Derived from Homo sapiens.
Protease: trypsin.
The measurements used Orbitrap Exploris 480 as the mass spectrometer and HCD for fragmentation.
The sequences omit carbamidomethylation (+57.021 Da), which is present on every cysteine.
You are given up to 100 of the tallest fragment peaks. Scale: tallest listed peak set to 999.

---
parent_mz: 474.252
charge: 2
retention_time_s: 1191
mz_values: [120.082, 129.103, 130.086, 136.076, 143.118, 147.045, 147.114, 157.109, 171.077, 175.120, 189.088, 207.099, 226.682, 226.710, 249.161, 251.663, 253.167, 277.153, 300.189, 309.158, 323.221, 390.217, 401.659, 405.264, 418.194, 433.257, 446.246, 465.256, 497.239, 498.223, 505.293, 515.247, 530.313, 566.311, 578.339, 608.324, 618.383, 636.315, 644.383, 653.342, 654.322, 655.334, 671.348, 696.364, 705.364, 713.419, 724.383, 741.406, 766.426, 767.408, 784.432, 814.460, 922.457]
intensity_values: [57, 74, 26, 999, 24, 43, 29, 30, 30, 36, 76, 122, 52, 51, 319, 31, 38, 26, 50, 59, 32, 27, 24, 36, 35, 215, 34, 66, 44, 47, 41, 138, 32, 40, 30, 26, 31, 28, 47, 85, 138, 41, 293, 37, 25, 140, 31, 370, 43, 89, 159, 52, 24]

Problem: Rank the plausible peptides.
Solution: YLRPPNTS, probability 98%

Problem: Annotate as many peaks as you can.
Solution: 136.08 is imm. Y, 189.09 is y2-H2O, 207.10 is y2, 249.16 is a2, 277.15 is b2, 309.16 is internal PPN, 405.26 is a3, 418.19 is y4, 433.26 is b3, 465.26 is internal RPPN, 497.24 is y5-H2O, 498.22 is y5-NH3, 515.25 is y5, 530.31 is b4, 653.34 is y6-H2O, 654.32 is y6-NH3, 671.35 is y6, 724.38 is b6-NH3, 741.41 is b6, 766.43 is y7-H2O, 767.41 is y7-NH3, 784.43 is y7

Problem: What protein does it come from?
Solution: Serine/arginine-rich splicing factor 10 (SRSF10, O75494), residues 4 to 11.

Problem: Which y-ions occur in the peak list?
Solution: y2, y4, y5, y6 and y7.

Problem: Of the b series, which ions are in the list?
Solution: b2, b3, b4 and b6.